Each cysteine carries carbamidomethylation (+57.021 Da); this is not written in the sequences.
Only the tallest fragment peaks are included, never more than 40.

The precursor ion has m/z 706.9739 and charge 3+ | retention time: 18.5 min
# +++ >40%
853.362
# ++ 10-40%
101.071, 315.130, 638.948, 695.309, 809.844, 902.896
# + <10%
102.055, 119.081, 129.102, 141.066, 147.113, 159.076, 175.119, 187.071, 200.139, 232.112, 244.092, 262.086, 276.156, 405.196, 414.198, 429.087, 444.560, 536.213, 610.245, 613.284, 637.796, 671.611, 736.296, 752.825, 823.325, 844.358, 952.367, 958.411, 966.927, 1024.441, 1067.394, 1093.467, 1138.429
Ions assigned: 853.362 [y15²⁺], 902.896 [y16²⁺], 315.130 [b3], 809.844 [y14²⁺], 101.071 [Imm-Q], 695.309 [y12²⁺], 958.411 [y17-NH3²⁺], 187.071 [b2], 147.113 [y1], 752.825 [y13²⁺], 637.796 [y11²⁺], 244.092 [internal-DQ], 159.076 [a2], 966.927 [y17²⁺], 844.358 [y15-H2O²⁺], 129.102 [y1-H2O], 414.198 [b4], 276.156 [y2], 1024.441 [y18²⁺], 102.055 [Imm-E], 405.196 [y3]
Candidate sequences:
1. ADQVSNDDRPEGSVEDEEK, 99%
Modified residues: none
Monoisotopic mass: 2117.8985 Da
Precursor mass error: +0.6 ppm
Share of listed intensity explained: 78%
Bonds covered: 11 of 18
Protein match: Apoptotic chromatin condensation inducer in the nucleus (ACIN1, Q9UKV3)
Residues: 793-811
Order taken from the database: R9-D16

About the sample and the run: The sample is from Homo sapiens. Conditions of this sample: clinical group: histologically normal; time: adult; material: adrenal gland; extract: basic reversed-phase peptide fractionation; method: basic reversed-phase fractionation, LTQ Orbitrap Velos; fraction: 21. MS/MS fragmentation: HCD.